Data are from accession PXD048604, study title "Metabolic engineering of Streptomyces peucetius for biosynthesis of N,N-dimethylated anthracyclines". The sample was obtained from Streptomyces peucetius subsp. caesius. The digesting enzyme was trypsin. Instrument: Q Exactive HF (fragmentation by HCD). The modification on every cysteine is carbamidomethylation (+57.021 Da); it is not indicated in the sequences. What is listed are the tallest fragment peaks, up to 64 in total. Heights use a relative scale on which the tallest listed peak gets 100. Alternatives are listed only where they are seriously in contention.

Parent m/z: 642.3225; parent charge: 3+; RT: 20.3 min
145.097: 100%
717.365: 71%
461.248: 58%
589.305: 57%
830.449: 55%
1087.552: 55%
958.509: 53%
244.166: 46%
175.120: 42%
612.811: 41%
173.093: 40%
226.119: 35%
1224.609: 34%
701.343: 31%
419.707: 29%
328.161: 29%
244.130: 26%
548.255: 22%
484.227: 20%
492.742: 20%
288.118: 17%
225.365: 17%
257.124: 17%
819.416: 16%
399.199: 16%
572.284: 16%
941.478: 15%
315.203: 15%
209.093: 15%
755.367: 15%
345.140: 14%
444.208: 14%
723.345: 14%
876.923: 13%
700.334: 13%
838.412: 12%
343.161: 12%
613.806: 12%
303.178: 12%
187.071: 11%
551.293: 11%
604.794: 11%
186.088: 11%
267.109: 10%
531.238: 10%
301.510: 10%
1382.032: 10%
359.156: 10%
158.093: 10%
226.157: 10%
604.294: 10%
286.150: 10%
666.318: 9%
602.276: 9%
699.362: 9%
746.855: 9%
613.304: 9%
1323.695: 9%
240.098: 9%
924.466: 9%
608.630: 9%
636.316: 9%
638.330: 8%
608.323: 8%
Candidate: TADKDAVHEQLQQGTQR (confidence 99%)
Modifications: none | Monoisotopic mass: 1923.9399 Da | Precursor mass error: +3.0 ppm | Bond coverage: 14 of 16 | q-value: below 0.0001 | Residues whose order the peaks leave open: T1-A2, G14-T15
What each peak is: 145.097 = a2+, 717.365 = y6+, 461.248 = y4+, 589.305 = y5+, 830.449 = y7+, 1087.552 = y9+, 958.509 = y8+, 175.120 = y1+, 612.811 = y10++, 173.093 = b2+, 1224.609 = y10+, 701.343 = b7+, 419.707 = b8++, 244.130 = internal DK, 548.255 = b10++, 484.227 = b9++, 288.118 = b3+, 257.124 = internal QQ, 819.416 = y14++, 572.284 = y5-NH3+, 941.478 = y8-NH3+, 755.367 = y13++, 876.923 = y15++, 700.334 = y6-NH3+, 838.412 = b8+, 303.178 = y2+, 187.071 = internal AD, 604.794 = b11++, 186.088 = internal QG, 267.109 = internal HE, 531.238 = b5+, 359.156 = internal DKD, 158.093 = y1-NH3+, 604.294 = y10-NH3++, 286.150 = y2-NH3+, 602.276 = b6+, 699.362 = y6-H2O+, 746.855 = y13-NH3++, 1323.695 = y11+, 636.316 = prec-H2O+++